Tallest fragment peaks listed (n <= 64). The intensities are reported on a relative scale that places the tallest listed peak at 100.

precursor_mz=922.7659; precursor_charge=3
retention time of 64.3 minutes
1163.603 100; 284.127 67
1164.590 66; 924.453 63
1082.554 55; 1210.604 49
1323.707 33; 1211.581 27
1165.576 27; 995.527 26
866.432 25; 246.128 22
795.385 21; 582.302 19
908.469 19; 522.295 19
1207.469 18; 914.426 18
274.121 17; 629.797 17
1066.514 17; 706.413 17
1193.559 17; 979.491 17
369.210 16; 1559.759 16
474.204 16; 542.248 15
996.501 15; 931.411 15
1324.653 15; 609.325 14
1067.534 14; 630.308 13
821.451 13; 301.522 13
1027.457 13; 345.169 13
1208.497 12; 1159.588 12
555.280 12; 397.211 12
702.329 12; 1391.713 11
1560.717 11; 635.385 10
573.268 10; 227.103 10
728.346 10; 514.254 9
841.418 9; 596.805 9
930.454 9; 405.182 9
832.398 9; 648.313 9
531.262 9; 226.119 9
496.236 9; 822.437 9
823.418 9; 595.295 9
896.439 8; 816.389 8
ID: C(cam)IAEVENDEM(ox)PADLPSLAADFVESK
Probability: 0.85
Modified residues: carbamidomethylation on C1 and oxidation on M10
Molecular formula: C117H184N28O45S2
Precursor mass error: +12.5 ppm
Cleavages seen: 10 of 24
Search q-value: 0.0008
From protein: Albumin (ALB, P02768)
Protein positions: 313-337
Protein's organism: Homo sapiens
Precursor neutral mass: 2765.276 Da
Termini: one end was not made by the enzyme
Explained peaks: 246.128 (a2), 274.121 (b2), 284.127 (internal PAD), 397.211 (internal PADL), 474.204 (b4), 555.280 (internal PSLAAD), 573.268 (b5), 582.302 (y11++), 609.325 (y5), 795.385 (y7), 866.432 (y8), 979.491 (y9), 1163.603 (y11), 1207.469 (b10), 1391.713 (y13)

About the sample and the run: Biological source: Homo sapiens. The sample: material: kidney biopsy, formalin-fixed paraffin-embedded; clinical group: focal segmental glomerulosclerosis (children). Digest: trypsin. Instrument used: Q Exactive HF. Fragmentation used: HCD.